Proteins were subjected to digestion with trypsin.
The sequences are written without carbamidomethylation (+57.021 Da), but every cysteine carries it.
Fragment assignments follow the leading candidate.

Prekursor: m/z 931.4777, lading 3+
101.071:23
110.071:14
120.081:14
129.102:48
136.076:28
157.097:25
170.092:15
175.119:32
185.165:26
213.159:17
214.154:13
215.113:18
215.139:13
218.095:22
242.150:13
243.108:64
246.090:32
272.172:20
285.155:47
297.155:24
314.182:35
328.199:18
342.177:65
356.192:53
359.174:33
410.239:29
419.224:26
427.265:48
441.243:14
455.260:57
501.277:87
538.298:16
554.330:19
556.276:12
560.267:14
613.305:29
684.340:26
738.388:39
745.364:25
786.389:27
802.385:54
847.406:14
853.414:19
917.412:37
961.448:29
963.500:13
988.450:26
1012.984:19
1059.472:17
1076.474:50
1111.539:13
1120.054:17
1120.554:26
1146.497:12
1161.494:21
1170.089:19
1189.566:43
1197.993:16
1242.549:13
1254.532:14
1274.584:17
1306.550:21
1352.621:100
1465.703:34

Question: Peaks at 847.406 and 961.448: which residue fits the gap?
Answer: The gap amounts to 114.042; the matching residue is asparagine (N) at residue mass 114.043.

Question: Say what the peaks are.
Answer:
mz,ion
419.224,y4+
613.305,y6+ +GH
684.340,y7+ +A
847.406,y8+ +Y
961.448,y9+ +N
1076.474,y10+ +D
1189.566,y11+ +I
1352.621,y12+ +Y
1465.703,y13+ +I
1012.984,y19++
1120.054,y21++ +TL
157.097,b2+ +VG
342.177,b5+ +GGA
455.260,b6+ +I
554.330,b7+ +V
1111.539,y21-NH3++
129.102,a2+
314.182,a5+
427.265,a6+
242.150,internal GAI
243.108,internal GGGA
285.155,internal GNL
110.071,immonium H
136.076,immonium Y
1120.554,y21++ isotope

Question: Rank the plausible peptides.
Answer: VGGGAIVTLSSTGNLIYIDNYAGHGTNK, 0.99
Probable second peptide in the scan: NMITGAAQMDGAILVCSAADGPM(ox)PQTR (3+, m/z 931.43): y1+ 175.119, b2+ 246.090, b3+ 359.174, y4+ 501.277, y6+ 745.364, y7+ 802.385, y8+ 917.412, y9+ 988.450, b12+ 1161.494, b13+ 1274.584, y12+ 1306.550